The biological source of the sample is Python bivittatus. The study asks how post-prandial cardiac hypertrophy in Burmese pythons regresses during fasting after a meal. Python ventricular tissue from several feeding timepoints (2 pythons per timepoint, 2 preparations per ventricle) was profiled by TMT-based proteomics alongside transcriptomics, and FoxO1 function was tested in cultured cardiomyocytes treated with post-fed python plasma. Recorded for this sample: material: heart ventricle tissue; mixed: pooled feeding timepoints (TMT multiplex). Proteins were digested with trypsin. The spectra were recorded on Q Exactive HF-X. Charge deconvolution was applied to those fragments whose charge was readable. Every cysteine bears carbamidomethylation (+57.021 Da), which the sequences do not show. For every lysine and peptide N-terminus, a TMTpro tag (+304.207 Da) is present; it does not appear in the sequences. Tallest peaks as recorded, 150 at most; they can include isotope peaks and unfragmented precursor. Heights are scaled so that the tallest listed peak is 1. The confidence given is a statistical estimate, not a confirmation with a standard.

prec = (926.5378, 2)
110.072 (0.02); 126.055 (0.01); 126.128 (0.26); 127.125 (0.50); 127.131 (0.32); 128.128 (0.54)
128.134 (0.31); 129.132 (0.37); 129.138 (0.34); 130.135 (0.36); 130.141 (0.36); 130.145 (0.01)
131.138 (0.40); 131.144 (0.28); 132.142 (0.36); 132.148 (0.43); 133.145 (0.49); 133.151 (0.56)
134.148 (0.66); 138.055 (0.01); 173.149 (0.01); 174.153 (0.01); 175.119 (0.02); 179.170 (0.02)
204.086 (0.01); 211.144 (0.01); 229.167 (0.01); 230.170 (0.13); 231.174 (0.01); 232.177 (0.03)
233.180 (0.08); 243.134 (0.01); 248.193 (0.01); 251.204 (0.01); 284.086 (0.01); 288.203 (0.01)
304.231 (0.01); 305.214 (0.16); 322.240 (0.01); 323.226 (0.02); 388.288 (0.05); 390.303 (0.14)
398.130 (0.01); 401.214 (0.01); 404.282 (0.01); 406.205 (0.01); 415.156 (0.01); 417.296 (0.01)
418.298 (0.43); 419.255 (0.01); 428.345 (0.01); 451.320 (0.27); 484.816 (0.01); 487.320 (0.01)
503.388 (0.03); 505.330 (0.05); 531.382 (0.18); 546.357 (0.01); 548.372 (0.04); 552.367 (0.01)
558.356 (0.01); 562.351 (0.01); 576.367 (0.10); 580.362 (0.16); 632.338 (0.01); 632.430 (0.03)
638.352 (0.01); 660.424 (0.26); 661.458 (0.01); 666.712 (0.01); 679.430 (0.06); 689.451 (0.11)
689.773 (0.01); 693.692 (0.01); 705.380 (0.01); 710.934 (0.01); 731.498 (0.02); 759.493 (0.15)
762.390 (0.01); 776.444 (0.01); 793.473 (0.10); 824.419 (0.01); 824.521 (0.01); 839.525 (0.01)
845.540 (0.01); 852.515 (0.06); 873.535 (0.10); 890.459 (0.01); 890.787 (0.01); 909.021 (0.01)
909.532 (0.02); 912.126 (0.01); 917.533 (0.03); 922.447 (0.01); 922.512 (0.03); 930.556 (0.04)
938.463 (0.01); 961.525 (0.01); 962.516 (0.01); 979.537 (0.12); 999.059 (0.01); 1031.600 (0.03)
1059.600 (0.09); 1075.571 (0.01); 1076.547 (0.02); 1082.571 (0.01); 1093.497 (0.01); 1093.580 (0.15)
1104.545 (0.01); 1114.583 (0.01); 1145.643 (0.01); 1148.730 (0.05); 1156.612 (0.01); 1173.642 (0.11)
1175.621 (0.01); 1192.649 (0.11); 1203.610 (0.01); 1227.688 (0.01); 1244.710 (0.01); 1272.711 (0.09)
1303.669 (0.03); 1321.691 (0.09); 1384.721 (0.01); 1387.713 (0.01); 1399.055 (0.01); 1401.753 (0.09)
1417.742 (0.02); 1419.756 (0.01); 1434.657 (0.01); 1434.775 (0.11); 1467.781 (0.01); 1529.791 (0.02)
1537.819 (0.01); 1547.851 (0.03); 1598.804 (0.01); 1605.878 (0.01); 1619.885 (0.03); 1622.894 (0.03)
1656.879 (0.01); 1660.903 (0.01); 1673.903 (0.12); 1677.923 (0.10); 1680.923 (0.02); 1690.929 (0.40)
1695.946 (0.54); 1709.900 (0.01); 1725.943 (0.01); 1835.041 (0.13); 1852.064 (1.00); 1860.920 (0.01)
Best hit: LIEVNGENVEK [0.99]
Mods: only the fixed ones
Formula: C69[13C]14H140N16[15N]4O26
Theoretical neutral mass: 1851.0599 Da
Matched intensity: 80%
Bond coverage: 10 of 10
Protein's organism: Python bivittatus
Order not shown by the fragments: none
Fragment matches:
451.320 y1
580.362 y2
679.430 y3
793.473 y4
922.512 y5
979.537 y6
1093.580 y7
1192.649 y8
1321.691 y9
1434.775 y10
418.298 b1
531.382 b2
660.424 b3
759.493 b4
873.535 b5
930.556 b6
1059.600 b7
1173.642 b8
1272.711 b9
1401.753 b10
562.351 y2-H2O
776.444 y4-NH3
961.525 y6-H2O
962.516 y6-NH3
1075.571 y7-H2O
1076.547 y7-NH3
1175.621 y8-NH3
1303.669 y9-H2O
1417.742 y10-NH3
1156.612 b8-NH3
1384.721 b10-NH3
390.303 a1
503.388 a2
632.430 a3
731.498 a4
845.540 a5
1031.600 a7
1145.643 a8
1244.710 a9
917.533 precursor-H2O++
1852.064 precursor
243.134 int(IE)
415.156 int(NGEN)
305.214 whole tag
126.128 reporter
127.125 reporter
127.131 reporter
128.128 reporter
128.134 reporter
129.132 reporter
129.138 reporter
130.135 reporter
130.141 reporter
130.145 reporter
131.138 reporter
131.144 reporter
132.142 reporter
132.148 reporter
133.145 reporter
133.151 reporter
134.148 reporter